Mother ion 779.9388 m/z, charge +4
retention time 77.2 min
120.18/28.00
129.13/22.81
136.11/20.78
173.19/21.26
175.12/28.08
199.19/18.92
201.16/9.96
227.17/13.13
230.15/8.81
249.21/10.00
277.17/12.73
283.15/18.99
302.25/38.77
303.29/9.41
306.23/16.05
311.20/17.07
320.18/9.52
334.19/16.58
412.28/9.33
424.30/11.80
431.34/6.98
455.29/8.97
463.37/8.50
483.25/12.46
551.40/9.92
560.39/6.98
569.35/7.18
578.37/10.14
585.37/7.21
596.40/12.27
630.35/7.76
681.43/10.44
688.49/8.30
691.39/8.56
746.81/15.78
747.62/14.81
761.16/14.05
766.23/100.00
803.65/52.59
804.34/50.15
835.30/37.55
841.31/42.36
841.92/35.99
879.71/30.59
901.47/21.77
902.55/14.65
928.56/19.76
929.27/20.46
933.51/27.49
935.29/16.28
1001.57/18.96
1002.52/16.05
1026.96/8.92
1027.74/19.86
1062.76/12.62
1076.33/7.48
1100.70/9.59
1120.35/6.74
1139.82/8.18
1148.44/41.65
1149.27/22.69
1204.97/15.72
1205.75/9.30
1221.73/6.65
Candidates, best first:
1) ATFYLLIGNANAAKPDLDKVISLKEANVK (0.99)
Modified residues: none
Formula: C142H234N36O42
Share of listed intensity explained: 52%
Bond coverage: 14 of 28
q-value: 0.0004
Protein: Mitochondrial import receptor subunit TOM70 (TOMM70, O94826)
Taxon: Homo sapiens
Annotation: 766.23 (y22^3) | 803.65 (y23^3) | 841.31 (y24^3) | 1148.44 (y22^2) | 302.25 (b3-H2O) | 835.30 (y15^2) | 879.71 (b8) | 120.18 (immonium F) | 933.51 (y26^3) | 129.13 (y1-H2O) | 173.19 (b2) | 136.11 (immonium Y) | 1001.57 (y9) | 1204.97 (y23^2) | 1062.76 (y20^2) | 483.25 (b4) | 596.40 (b5) | 681.43 (a6) | 578.37 (b5-H2O) | 1100.70 (y10) | 320.18 (b3) | 455.29 (a4) | 691.39 (b6-H2O) | 688.49 (y6) | 560.39 (y5) | 431.34 (y4) | 1221.73 (a12)

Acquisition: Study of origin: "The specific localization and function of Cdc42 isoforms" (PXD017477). Sample from Homo sapiens. Recorded for this sample: strain: HEK; material: cell lysate; extract: GFP-Trap immunoprecipitation, on-bead trypsin/LysC digest; time: 2 days after transfection. Digestion protease: trypsin. Precursors were fragmented using HCD; instrument: Orbitrap Fusion. MS2 resolution: low (0.5 m/z tolerance).